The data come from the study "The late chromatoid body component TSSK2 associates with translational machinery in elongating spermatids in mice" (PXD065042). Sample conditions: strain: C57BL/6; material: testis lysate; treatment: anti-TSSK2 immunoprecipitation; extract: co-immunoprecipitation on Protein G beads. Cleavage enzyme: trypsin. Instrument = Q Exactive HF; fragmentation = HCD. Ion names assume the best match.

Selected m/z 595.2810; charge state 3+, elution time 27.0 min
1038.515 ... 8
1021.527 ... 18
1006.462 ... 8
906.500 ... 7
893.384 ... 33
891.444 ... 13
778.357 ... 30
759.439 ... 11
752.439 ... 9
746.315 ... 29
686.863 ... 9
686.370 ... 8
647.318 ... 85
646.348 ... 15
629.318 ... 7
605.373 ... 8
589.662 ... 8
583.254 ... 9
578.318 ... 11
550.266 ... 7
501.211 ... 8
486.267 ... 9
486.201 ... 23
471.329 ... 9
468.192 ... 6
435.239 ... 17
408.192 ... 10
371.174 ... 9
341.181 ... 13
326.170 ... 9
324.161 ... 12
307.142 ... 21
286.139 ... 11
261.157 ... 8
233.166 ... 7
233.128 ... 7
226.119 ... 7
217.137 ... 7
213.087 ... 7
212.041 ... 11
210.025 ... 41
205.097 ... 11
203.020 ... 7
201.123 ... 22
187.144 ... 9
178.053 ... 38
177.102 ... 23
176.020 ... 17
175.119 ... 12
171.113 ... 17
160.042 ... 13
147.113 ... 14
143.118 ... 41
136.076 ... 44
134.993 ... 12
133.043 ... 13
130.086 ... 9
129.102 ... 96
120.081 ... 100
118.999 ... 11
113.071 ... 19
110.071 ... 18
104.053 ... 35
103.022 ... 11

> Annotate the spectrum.
147.113: y1, 307.142: y2, 435.239: y3, 550.266: y4, 647.318: y5, 324.161: y5++, 778.357: y6, 891.444: y7, 1038.515: y8, 371.174: b3, 486.201: b4, 583.254: b5, 746.315: b6, 893.384: b7, 1006.462: b8, 129.102: y1-H2O, 130.086: y1-NH3, 468.192: b4-H2O, 133.043: a1, 213.087: internal-DP, 233.166: internal-FI-CO, 261.157: internal-FI, 326.170: internal-PLD, 341.181: internal-PDK, 408.192: internal-PYF, 501.211: internal-PDKC(+57.02), 104.053: immonium M, 120.081: immonium F, 136.076: immonium Y

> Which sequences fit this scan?
C(+57.02)PLDPYFIMPDKC(+57.02)K 0.99

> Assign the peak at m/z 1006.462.
What appears at m/z 1006.462 is b8, namely the first 8 residues (CPLDPYFI), charge 1+.

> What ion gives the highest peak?
The peak at m/z 120.081 is immonium F: the immonium ion of phenylalanine.

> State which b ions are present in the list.
b3, b4, b5, b6, b7 and b8.

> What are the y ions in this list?
y1, y2, y3, y4, y5, y6, y7 and y8.